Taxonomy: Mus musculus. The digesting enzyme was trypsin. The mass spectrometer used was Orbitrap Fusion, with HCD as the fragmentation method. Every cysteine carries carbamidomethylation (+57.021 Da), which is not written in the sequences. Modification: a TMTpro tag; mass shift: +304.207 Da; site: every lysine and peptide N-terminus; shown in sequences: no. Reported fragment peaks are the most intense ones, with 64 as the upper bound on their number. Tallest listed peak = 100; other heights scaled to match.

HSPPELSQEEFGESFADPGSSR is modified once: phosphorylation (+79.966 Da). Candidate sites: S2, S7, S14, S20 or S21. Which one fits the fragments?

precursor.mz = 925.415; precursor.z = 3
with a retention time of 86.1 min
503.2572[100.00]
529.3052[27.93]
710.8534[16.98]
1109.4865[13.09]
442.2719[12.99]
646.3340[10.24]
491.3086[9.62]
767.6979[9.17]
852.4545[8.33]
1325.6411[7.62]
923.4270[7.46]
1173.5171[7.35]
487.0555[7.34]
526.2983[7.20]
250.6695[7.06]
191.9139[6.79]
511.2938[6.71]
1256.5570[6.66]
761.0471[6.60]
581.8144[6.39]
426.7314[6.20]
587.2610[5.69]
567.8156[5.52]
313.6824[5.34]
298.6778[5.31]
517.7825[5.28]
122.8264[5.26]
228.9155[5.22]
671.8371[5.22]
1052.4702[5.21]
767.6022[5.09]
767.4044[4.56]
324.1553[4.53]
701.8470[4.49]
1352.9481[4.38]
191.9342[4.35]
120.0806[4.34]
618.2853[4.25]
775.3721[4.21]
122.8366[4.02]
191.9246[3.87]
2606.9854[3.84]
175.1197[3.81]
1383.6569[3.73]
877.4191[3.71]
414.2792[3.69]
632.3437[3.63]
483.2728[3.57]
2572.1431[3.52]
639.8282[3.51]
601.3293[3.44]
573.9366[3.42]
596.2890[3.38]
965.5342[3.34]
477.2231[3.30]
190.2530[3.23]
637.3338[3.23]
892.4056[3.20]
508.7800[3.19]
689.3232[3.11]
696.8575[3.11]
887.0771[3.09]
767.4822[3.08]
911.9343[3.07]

A modification at S7 accounts for b5++ at 426.7314, b2 at 529.3052 and b5 at 852.4545, whereas one at S2 does not. S7, not S14, is consistent with y9 at 923.4270, y11 at 1109.4865 and y12 at 1256.5570. Fits S7, not S20: y5 at 503.2572, y9 at 923.4270 and y11 at 1109.4865. Position of the modification: S7. Written out: HSPPELS(+79.97)QEEFGESFADPGSSR.

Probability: 0.99
Fragment matches: 120.0806 is imm F, 175.1197 is y1, 313.6824 is b3++, 324.1553 is internal-PPE, 414.2792 is a1, 426.7314 is b5++, 442.2719 is b1, 483.2728 is b6++, 503.2572 is y5, 511.2938 is b2-H2O, 517.7825 is b7-H3PO4++, 529.3052 is b2, 581.8144 is b8-H3PO4++, 618.2853 is y6, 646.3340 is b9-H3PO4++, 689.3232 is y7, 710.8534 is b10-H3PO4++, 852.4545 is b5, 877.4191 is b13-H3PO4++, 923.4270 is y9, 965.5342 is b6, 1052.4702 is y10, 1109.4865 is y11, 1256.5570 is y12